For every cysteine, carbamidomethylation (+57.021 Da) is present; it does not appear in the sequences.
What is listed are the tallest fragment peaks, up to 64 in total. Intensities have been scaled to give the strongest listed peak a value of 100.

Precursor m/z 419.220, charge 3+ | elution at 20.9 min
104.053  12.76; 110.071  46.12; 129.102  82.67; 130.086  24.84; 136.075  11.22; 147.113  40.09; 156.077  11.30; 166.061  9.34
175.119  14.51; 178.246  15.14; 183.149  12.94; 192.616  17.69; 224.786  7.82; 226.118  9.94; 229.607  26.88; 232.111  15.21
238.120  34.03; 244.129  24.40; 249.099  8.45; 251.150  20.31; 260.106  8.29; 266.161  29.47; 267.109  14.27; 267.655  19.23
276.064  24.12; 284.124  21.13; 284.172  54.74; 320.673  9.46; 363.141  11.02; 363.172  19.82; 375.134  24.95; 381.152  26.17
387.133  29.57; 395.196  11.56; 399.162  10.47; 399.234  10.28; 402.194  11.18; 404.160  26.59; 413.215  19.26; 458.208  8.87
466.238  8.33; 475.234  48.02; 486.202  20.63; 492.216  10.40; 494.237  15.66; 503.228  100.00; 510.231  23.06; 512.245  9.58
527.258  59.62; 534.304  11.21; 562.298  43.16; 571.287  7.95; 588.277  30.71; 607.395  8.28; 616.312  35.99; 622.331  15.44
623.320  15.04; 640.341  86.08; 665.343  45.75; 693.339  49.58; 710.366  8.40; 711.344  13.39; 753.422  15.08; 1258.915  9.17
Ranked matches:
1. KDCVILNEHK (0.99)
Modified residues: only the fixed ones
Calculated mass: 1254.6391 Da
Explained intensity: 63%
Cleavages seen: 8 of 9
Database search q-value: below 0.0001
Precursor neutral mass: 1254.638 Da
Order not fixed by the main ion series: K1-D2
Peak identities: 503.23: b4; 640.34: y5; 129.10: y1-18; 527.26: y4; 284.17: y2; 475.23: a4; 110.07: H immonium; 147.11: y1; 616.31: b5; 387.13: b3-17; 266.16: y2-18; 404.16: b3; 381.15: internal NEH; 375.13: internal DCV; 130.09: y1-17; 244.13: b2; 276.06: internal DC; 510.23: y4-17; 486.20: b4-17; 413.22: y3; 494.24: internal LNEH; 622.33: y5-18; 232.11: internal CV-28; 753.42: y6; 623.32: y5-17; 267.11: internal EH; 363.14: internal NEH-18; 226.12: b2-18; 320.67: y5^2; 249.10: internal EH-18; 260.11: internal CV

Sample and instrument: This one is from Prevotella intermedia ATCC 25611 = DSM 20706. Sample details: strain: ATCC 25611. Digestion: trypsin. Measured on Orbitrap Fusion Lumos.